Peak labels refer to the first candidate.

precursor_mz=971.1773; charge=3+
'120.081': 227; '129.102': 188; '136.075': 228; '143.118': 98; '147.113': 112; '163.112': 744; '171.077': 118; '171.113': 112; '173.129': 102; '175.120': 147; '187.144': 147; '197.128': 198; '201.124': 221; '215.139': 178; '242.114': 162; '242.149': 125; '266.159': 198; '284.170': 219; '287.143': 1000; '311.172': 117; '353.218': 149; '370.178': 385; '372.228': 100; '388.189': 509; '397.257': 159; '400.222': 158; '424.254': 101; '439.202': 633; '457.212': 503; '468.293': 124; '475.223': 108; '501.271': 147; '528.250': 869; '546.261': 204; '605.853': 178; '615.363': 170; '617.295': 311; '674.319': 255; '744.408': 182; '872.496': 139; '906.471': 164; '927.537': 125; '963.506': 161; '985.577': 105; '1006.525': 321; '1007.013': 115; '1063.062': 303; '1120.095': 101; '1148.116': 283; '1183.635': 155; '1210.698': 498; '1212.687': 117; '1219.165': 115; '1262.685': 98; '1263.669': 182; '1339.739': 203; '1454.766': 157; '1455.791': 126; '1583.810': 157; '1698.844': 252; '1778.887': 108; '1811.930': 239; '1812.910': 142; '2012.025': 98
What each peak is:
y1	147.113
y2	284.170
y3	397.257
y4	468.293
y5	615.363
y6	744.408
y7	872.496
y8	985.577
y10	1210.698
y10²⁺	605.853
y11	1339.739
y12	1454.766
y13	1583.810
y14	1698.844
y15	1811.930
y15²⁺	906.471
y17	2012.025
y17²⁺	1006.525
y18²⁺	1063.062
y20²⁺	1148.116
y21²⁺	1183.635
y22²⁺	1219.165
y23²⁺	1262.685
b2	287.143
b3	388.189
b4	475.223
b5	546.261
b6	617.295
b7	674.319
y1-H2O	129.102
y2-H2O	266.159
b3-H2O	370.178
b4-H2O	457.212
b5-H2O	528.250
internal GI-CO	143.118
internal GI	171.113
internal IS-CO	173.129
internal IT-CO	187.144
internal IT-H2O	197.128
internal IS	201.124
internal IT	215.139
internal QL	242.149
imm. F	120.081
Peptide: [+42.0106]-MITSAAGIISLLDEDEPQLKEFALHK (0.99)
Mods: acetylation on the N-terminus; Formula: C130H211N31O42S; Monoisotopic mass: 2910.5049 Da; Matched intensity: 72%; Backbone bonds with an ion: 22 of 25; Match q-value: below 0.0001; Protein: 26S proteasome non-ATPase regulatory subunit 1 (PSMD1, Q99460); Species: Homo sapiens; Stretches of unproven order: M1-I2, S10-L11, P17-Q18

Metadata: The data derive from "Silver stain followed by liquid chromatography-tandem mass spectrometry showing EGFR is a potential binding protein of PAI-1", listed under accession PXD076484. This one is from Homo sapiens. The sample was digested using trypsin. Note that the data were acquired on Q Exactive Plus with HCD fragmentation.